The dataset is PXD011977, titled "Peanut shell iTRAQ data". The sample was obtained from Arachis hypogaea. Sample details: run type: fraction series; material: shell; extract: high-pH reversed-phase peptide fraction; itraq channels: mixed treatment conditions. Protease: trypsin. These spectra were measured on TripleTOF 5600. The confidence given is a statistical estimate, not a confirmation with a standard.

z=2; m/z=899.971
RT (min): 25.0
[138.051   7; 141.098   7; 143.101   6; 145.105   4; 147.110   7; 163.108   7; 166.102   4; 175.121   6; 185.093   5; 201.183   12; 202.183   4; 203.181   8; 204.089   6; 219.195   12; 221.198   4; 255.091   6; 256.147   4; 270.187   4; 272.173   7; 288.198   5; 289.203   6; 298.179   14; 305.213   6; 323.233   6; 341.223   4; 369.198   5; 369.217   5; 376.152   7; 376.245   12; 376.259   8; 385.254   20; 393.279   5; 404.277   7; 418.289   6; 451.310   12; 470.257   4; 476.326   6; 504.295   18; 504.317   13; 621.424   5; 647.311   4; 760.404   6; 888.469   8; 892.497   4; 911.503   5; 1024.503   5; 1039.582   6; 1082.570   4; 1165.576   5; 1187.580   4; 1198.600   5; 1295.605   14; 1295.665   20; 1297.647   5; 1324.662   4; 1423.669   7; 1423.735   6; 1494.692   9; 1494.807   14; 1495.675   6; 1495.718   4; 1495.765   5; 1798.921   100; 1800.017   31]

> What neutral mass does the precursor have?
It is 1797.927 Da, since (m/z − 1.00728) × 2 gives that value.

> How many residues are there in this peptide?
13 amino acid residues.

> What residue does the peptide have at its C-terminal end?
R, that is, arginine.

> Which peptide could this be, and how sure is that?
[iTRAQ8plex]-AQPFYGAPYDIPR
Chance of being right: 0.99

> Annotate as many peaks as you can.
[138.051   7 unassigned; 141.098   7 unassigned; 143.101   6 unassigned; 145.105   4 unassigned; 147.110   7 unassigned; 163.108   7 unassigned; 166.102   4 unassigned; 175.121   6 y1; 185.093   5 unassigned; 201.183   12 unassigned; 202.183   4 unassigned; 203.181   8 unassigned; 204.089   6 unassigned; 219.195   12 unassigned; 221.198   4 unassigned; 255.091   6 unassigned; 256.147   4 unassigned; 270.187   4 unassigned; 272.173   7 y2; 288.198   5 unassigned; 289.203   6 unassigned; 298.179   14 unassigned; 305.213   6 whole tag; 323.233   6 unassigned; 341.223   4 unassigned; 369.198   5 unassigned; 369.217   5 unassigned; 376.152   7 unassigned; 376.245   12 b1; 376.259   8 unassigned; 385.254   20 y3; 393.279   5 unassigned; 404.277   7 unassigned; 418.289   6 unassigned; 451.310   12 unassigned; 470.257   4 unassigned; 476.326   6 a2; 504.295   18 unassigned; 504.317   13 b2; 621.424   5 unassigned; 647.311   4 unassigned; 760.404   6 y6; 888.469   8 y8; 892.497   4 unassigned; 911.503   5 b5; 1024.503   5 unassigned; 1039.582   6 b7; 1082.570   4 unassigned; 1165.576   5 unassigned; 1187.580   4 unassigned; 1198.600   5 y10; 1295.605   14 unassigned; 1295.665   20 y11; 1297.647   5 unassigned; 1324.662   4 unassigned; 1423.669   7 unassigned; 1423.735   6 y12; 1494.692   9 unassigned; 1494.807   14 unassigned; 1495.675   6 unassigned; 1495.718   4 unassigned; 1495.765   5 unassigned; 1798.921   100 unassigned; 1800.017   31 unassigned]